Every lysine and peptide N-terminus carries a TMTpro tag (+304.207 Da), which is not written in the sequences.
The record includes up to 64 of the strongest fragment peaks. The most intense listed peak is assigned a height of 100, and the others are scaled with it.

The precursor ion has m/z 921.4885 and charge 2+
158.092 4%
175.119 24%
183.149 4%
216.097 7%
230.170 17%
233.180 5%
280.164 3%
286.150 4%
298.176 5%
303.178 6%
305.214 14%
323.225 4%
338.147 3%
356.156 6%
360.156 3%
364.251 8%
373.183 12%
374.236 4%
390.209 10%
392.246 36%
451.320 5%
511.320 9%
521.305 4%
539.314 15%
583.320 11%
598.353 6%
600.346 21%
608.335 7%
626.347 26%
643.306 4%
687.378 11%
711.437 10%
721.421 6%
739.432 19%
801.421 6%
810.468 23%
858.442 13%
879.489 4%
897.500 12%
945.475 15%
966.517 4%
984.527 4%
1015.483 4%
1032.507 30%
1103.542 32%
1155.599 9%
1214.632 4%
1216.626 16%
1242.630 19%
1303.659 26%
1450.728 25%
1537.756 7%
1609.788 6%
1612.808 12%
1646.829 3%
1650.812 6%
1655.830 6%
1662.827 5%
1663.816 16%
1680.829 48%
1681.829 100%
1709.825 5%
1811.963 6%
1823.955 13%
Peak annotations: y(1)+ +R = 175.119, y(2)+ +Q = 303.178, y(3)+ +S = 390.209, y(5)+ +PI = 600.346, y(6)+ +S = 687.378, y(7)+ +N = 801.421, y(8)+ +G = 858.442, y(9)+ +S = 945.475, y(10)+ +S = 1032.507, y(11)+ +A = 1103.542, y(12)+ +L = 1216.626, y(13)+ +S = 1303.659, y(14)+ +F = 1450.728, b(1)+ +S = 392.246, b(2)+ +F = 539.314, b(3)+ +S = 626.347, b(4)+ +L = 739.432, b(5)+ +A = 810.468, b(6)+ +S = 897.500, b(7)+ +S = 984.527, b(9)+ +GN = 1155.599, b(10)+ +S = 1242.630, y(1)-NH3+ = 158.092, y(2)-NH3+ = 286.150, y(3)-NH3+ = 373.183, y(5)-NH3+ = 583.320, y(10)-NH3+ = 1015.483, b(2)-H2O+ = 521.305, b(3)-H2O+ = 608.335, b(4)-H2O+ = 721.421, b(6)-H2O+ = 879.489, b(7)-H2O+ = 966.517, a(1)+ = 364.251, a(2)+ = 511.320, a(3)+ = 598.353, a(4)+ = 711.437, a(10)+ = 1214.632, internal SQ = 216.097, internal SPI-H2O = 280.164, internal SPI = 298.176, internal GNSP = 356.156, whole tag = 305.214
Best candidate: SFSLASSGNSPISQR [near certain, 99%]
Mods: only the fixed ones | Molecular formula: C72[13C]7H129N21[15N]2O27 | Calculated monoisotopic mass: 1840.9604 Da | Intensity explained: 65% | Cleavages seen: 13 of 14 | Taxon: Mus musculus | Residues whose order the peaks leave open: P11-I12

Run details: In terms of species, the sample is from Mus musculus. Sample details: strain: C57BL/6J; genotype: wild type; mixed in run: ages 6, 15, 24 and 30 months. Cleaved with trypsin. Acquired on Orbitrap Fusion Lumos.